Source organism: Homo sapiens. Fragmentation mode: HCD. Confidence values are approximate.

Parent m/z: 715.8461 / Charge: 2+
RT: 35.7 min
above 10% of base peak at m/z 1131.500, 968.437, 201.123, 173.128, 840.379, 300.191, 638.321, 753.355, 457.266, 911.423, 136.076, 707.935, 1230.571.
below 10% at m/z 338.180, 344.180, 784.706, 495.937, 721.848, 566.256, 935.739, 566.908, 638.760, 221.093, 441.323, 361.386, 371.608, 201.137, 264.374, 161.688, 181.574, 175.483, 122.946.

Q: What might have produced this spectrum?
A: SLVYGASDSNVYR
Match probability: 99%

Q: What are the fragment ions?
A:
mz,ion
338.180,y_2 +YR
638.321,y_5 +SNV
753.355,y_6 +D
840.379,y_7 +S
911.423,y_8 +A
968.437,y_9 +G
1131.500,y_10 +Y
566.256,y_10++
1230.571,y_11 +V
201.123,b_2 +SL
300.191,b_3 +V
173.128,a_2
221.093,int(YG)
136.076,immonium Y

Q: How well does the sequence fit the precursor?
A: The error is -4.3 ppm relative to the theoretical m/z of 715.8492.

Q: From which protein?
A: Growth hormone variant (GH2, P01242), residues 126 to 138.

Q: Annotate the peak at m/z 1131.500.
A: m/z 1131.500, ion y_10, the last 10 residues (YGASDSNVYR), charge 1+.